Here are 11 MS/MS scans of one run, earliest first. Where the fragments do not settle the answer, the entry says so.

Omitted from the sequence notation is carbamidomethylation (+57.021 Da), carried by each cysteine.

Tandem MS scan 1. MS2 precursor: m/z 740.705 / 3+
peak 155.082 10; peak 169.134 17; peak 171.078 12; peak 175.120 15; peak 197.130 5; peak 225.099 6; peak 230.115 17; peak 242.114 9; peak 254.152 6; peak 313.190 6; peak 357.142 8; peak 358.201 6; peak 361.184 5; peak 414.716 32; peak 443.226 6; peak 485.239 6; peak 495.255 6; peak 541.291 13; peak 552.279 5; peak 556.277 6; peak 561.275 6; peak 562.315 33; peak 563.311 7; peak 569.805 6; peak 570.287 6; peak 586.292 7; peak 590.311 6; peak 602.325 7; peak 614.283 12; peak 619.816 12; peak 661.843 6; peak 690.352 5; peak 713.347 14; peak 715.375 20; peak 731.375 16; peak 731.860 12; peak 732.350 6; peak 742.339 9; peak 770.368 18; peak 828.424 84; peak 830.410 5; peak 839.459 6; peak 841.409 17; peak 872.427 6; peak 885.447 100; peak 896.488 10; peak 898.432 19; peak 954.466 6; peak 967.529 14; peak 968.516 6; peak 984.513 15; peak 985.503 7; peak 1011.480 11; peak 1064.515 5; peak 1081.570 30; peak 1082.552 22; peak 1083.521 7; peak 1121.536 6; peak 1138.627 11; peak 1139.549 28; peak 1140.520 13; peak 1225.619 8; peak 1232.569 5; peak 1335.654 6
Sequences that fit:
- HNSVRQYTLGEFAREQER - probable, 90%
Fragment matches:
mz,ion
885.447,b7
1081.570,b9-H2O
1139.549,b10-NH3
1082.552,b9-NH3
175.120,y1
541.291,b9-H2O++
561.275,y9++
1121.536,y9
485.239,b8-NH3++
443.226,b7++
1335.654,y11
570.287,b10-NH3++
830.410,b14++
1064.515,y8

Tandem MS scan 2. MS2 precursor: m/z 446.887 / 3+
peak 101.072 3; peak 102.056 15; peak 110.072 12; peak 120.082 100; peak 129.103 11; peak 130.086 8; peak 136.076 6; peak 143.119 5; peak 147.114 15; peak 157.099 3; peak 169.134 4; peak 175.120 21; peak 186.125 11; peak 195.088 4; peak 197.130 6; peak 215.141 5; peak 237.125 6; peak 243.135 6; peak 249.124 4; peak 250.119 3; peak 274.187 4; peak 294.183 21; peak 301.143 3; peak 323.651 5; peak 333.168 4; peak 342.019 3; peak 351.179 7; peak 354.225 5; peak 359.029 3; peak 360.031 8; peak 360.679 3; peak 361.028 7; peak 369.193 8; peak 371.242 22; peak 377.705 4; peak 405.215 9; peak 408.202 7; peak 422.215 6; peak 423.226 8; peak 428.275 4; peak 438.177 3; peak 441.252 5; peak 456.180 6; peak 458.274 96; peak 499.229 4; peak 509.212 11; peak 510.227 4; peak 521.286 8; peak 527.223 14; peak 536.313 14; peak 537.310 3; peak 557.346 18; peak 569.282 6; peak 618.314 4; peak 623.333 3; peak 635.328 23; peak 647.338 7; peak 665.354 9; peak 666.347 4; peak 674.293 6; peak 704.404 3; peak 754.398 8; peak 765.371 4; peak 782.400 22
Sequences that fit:
- SSHGSAFELEFK - confident, 99%
Fragment matches:
mz,ion
120.082,immonium F
294.183,y2
102.056,immonium E
147.114,y1
527.223,b6
536.313,y4
110.072,immonium H
129.103,y1-H2O
509.212,b6-H2O
405.215,y3-H2O
665.354,y5
423.226,y3
130.086,y1-NH3
647.338,y5-H2O
674.293,b7
499.229,a6
438.177,b5-H2O
Looks chimeric with: NVHGINFVSPVR/3 at m/z 446.92, with y1 175.120, y2 274.187, b3 351.179, y3 371.242, b4 408.202, y4 458.274, b5 521.286, y5 557.346, b6 635.328, b7 782.400

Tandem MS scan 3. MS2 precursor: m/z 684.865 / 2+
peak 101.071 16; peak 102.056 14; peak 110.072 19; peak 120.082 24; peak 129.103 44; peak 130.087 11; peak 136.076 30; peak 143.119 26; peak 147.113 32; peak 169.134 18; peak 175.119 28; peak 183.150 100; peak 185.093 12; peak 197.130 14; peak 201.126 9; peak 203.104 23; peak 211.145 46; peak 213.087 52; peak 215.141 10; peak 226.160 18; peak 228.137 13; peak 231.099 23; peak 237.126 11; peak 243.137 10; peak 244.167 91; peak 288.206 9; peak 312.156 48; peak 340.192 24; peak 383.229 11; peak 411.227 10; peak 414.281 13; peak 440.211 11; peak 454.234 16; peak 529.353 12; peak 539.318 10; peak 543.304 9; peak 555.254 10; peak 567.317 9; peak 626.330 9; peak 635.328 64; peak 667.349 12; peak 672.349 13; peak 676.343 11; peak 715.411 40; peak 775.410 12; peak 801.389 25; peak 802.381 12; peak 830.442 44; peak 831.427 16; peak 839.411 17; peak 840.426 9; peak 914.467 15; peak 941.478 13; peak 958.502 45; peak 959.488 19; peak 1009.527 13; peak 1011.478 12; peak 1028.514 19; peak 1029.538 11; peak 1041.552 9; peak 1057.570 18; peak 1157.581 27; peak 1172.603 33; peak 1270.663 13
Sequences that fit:
- VPDVQDGELQLR - confident, 99%
Fragment matches:
mz,ion
635.328,y11++
312.156,b3
958.502,y8
830.442,y7
715.411,y6
1172.603,y10
175.119,y1
1057.570,y9
169.134,a2
101.071,immonium Q
197.130,b2
102.056,immonium E
941.478,y8-NH3
529.353,y4
383.229,a4
676.343,prec-NH3++
411.227,b4
288.206,y2
626.330,y11-H2O++

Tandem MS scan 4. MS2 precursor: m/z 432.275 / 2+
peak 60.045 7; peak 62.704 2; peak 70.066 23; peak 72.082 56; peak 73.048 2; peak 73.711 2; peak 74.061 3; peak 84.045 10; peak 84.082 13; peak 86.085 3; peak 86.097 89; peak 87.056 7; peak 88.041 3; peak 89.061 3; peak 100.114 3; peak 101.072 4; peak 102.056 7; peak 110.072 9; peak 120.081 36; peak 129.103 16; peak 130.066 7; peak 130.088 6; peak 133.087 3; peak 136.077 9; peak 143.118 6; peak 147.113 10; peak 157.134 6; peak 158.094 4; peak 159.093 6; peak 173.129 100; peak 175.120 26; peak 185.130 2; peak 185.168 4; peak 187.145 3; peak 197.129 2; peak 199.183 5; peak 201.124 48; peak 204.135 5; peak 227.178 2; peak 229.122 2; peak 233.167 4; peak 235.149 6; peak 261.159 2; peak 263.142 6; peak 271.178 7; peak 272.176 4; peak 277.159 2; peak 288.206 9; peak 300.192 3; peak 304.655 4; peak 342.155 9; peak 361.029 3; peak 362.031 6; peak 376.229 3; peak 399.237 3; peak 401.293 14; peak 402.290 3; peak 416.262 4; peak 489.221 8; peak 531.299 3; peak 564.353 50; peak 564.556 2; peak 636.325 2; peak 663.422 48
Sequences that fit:
- SLVYIIR - probable, 90%
- SLVYLIR - unlikely, 10%
Mass alone cannot separate the I and L versions.
Fragment matches for the first candidate:
mz,ion
173.129,a2
86.097,immonium L/I
72.082,immonium V
564.353,y4
663.422,y5
201.124,b2
175.120,y1
401.293,y3
136.077,immonium Y
288.206,y2
60.045,a1
271.178,y2-NH3
263.142,int VY
199.183,int II-CO
158.094,y1-NH3
300.192,b3
227.178,int II

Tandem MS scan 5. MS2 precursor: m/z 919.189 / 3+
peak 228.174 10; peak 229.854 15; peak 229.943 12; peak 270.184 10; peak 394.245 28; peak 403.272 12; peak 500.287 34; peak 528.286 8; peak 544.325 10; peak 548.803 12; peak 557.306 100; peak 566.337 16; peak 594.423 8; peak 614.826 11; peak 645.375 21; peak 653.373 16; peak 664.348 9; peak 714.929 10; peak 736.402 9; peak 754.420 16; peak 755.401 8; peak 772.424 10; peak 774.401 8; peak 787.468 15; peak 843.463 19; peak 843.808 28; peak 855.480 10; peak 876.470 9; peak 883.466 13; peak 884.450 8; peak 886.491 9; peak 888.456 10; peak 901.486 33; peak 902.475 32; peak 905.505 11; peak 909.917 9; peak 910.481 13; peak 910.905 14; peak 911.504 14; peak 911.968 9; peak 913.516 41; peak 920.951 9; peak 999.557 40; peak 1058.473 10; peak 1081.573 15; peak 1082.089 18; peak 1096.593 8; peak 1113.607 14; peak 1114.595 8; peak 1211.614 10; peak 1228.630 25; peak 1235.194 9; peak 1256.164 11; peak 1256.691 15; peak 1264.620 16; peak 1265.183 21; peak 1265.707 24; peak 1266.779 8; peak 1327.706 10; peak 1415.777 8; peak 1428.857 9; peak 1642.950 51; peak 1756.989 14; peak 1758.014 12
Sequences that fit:
- VKPIRPIGIFSGYVENPDKTAANIR - probable, 90%
Fragment matches:
mz,ion
913.516,prec-NH3+++
1228.630,y11
645.375,y6
843.463,y23+++
1081.573,y20++
1256.164,y23-NH3++
614.826,y11++
1211.614,y11-NH3
544.325,y5
228.174,b2
714.929,b13++
1327.706,y12
664.348,y12++
1428.857,b13
594.423,b5
774.401,y14++

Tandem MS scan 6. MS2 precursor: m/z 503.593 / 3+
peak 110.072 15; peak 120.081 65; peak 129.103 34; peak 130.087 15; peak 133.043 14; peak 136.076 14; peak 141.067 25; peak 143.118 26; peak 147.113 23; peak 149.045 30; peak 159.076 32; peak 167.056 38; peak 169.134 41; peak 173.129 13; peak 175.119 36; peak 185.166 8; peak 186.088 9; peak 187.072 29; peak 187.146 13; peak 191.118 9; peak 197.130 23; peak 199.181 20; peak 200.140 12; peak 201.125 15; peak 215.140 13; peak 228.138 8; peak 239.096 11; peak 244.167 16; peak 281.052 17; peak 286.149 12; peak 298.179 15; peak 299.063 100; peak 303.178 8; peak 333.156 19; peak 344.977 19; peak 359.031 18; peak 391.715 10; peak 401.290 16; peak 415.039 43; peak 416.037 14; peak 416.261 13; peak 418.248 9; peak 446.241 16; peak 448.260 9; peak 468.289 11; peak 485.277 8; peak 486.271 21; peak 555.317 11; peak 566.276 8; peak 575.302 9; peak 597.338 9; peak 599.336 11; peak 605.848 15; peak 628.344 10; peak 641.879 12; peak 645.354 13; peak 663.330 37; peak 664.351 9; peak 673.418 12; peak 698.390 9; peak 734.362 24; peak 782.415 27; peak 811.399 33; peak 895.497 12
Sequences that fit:
- FANILSEACSLQR - confident, 99%
Fragment matches:
mz,ion
120.081,immonium F
663.330,y5
175.119,y1
734.362,y6
486.271,y4-NH3
333.156,b3
446.241,b4
133.043,immonium C(cam)
416.261,y3
286.149,y2-NH3
628.344,b6-H2O
191.118,a2
418.248,a4
303.178,y2

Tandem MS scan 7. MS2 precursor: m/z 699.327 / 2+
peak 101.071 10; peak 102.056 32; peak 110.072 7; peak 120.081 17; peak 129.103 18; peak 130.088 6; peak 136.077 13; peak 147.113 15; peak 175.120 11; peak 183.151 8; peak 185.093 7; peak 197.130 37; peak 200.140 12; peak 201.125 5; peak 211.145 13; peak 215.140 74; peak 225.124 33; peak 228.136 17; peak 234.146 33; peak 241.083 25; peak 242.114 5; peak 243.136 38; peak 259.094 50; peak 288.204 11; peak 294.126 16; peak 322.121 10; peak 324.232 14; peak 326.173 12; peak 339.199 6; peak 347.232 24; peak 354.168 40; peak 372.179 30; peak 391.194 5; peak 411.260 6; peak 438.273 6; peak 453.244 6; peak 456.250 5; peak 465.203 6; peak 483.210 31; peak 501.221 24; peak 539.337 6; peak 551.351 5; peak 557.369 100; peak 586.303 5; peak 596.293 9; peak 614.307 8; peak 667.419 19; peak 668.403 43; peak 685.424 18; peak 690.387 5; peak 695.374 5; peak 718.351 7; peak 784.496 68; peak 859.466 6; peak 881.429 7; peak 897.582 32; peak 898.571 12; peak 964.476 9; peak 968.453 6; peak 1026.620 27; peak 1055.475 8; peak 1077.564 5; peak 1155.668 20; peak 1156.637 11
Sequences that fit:
- [+42.0106]-AAGTSSYWEDLR - probable, 90%
Fragment matches:
mz,ion
102.056,immonium E
136.077,immonium Y
288.204,y2
175.120,y1
1055.475,y8
881.429,y6
185.093,b2
718.351,y5
968.453,y7
242.114,b3

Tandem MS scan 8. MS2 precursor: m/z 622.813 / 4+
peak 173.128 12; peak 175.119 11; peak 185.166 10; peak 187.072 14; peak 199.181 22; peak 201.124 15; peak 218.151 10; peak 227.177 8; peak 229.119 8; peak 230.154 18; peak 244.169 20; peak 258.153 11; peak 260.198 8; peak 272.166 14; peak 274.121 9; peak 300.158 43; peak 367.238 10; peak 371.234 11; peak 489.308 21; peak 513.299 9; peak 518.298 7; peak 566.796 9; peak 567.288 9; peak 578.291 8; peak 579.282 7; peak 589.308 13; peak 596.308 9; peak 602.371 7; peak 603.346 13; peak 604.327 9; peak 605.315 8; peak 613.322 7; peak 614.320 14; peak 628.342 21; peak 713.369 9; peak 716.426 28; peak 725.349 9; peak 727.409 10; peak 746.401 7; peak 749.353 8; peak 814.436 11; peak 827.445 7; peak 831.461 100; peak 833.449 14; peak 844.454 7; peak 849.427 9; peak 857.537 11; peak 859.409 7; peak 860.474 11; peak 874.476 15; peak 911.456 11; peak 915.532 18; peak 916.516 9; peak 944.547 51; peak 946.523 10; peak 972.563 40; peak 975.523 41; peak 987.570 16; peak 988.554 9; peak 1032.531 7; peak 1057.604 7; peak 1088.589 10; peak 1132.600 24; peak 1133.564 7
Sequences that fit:
- DQIIEKDAALCVLIDEM[+15.9949]NERP - possible, 45%
Fragment matches:
mz,ion
272.166,y2
727.409,b6
849.427,b15++

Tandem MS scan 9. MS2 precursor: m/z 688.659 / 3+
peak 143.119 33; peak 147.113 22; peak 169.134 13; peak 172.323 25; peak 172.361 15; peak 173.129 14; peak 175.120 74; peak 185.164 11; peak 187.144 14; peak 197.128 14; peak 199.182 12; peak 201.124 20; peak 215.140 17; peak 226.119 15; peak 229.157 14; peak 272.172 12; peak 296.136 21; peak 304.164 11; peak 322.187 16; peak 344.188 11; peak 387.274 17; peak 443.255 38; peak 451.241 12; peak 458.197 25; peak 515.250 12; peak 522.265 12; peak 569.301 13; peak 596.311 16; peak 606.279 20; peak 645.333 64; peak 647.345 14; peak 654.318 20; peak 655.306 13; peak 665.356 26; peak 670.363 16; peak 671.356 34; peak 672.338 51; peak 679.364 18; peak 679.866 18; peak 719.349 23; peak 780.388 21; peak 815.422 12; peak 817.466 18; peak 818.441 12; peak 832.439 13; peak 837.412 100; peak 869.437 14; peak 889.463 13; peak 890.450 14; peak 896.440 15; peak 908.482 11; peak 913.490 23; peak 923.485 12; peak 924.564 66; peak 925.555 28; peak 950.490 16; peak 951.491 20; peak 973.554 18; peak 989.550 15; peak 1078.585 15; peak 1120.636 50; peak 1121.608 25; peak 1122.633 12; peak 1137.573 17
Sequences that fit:
- MSQYLESM[+15.9949]QIGDTIEFR - likely, 70%
- M[+15.9949]SQYLESMQIGDTIEFR - unlikely, 20%
These differ only in where the modification sits.
Fragment matches for the first candidate:
mz,ion
837.412,y7
175.120,y1
665.356,y5
780.388,y6
950.490,y8
322.187,y2
226.119,y3++
647.345,y5-H2O

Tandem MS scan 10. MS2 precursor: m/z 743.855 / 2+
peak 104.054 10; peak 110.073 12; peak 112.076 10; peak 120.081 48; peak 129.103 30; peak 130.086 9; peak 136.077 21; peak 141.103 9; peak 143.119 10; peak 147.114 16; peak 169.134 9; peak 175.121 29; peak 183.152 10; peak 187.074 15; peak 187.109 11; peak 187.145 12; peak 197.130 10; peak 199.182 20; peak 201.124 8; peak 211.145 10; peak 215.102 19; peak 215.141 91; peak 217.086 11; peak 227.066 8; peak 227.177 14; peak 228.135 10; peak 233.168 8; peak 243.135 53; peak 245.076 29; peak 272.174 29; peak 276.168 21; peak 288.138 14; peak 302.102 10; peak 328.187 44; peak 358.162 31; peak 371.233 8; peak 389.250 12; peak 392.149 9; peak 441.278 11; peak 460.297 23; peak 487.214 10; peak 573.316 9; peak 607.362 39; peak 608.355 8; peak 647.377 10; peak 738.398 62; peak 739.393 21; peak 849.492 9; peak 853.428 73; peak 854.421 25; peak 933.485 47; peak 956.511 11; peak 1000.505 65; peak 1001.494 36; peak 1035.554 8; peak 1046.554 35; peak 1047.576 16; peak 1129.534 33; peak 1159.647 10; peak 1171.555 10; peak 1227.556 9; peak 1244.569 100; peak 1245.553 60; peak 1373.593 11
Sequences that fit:
- LEDEFDMFALTR - confident, 99%
Fragment matches:
mz,ion
1244.569,y10
215.141,a2
853.428,y7
1000.505,y8
738.398,y6
243.135,b2
120.081,immonium F
607.362,y5
1129.534,y9
358.162,b3
245.076,int ED
175.121,y1
460.297,y4
276.168,y2
389.250,y3
1373.593,y11
487.214,b4
104.054,immonium M
1227.556,y10-NH3
392.149,int DEF
227.066,int ED-H2O
371.233,y3-H2O

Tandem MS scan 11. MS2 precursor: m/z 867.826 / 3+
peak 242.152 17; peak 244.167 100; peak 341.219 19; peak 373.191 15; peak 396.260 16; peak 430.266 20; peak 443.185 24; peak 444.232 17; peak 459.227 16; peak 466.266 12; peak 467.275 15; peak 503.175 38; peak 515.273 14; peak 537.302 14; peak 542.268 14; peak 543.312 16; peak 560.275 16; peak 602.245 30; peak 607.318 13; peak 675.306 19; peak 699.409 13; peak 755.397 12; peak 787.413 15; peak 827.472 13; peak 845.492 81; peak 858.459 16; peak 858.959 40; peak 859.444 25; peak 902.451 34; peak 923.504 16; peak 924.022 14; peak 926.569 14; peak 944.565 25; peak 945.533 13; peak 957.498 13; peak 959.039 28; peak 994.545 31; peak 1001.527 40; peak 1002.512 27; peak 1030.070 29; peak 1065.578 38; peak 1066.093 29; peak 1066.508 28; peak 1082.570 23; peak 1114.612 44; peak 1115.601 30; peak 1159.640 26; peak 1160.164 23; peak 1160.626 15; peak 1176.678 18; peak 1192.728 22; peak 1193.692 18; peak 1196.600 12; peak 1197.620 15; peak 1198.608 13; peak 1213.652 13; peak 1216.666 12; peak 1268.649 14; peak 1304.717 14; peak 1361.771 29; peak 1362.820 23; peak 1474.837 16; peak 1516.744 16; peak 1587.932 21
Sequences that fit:
- AVLGMAAAAEELLGQHLVQGVISVPK - probable, 90%
Fragment matches:
mz,ion
244.167,y2
994.545,y19++
1361.771,y13
1030.070,b21++
959.039,y18++
1159.640,y23++
1587.932,y15
430.266,y4
341.219,b4
373.191,int LGMA
926.569,y9

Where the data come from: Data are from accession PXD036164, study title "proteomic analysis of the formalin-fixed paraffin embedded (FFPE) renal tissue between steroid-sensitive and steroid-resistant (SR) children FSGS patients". This sample is of Homo sapiens origin. Digested with trypsin. Acquisition details: instrument Q Exactive HF, fragmentation HCD.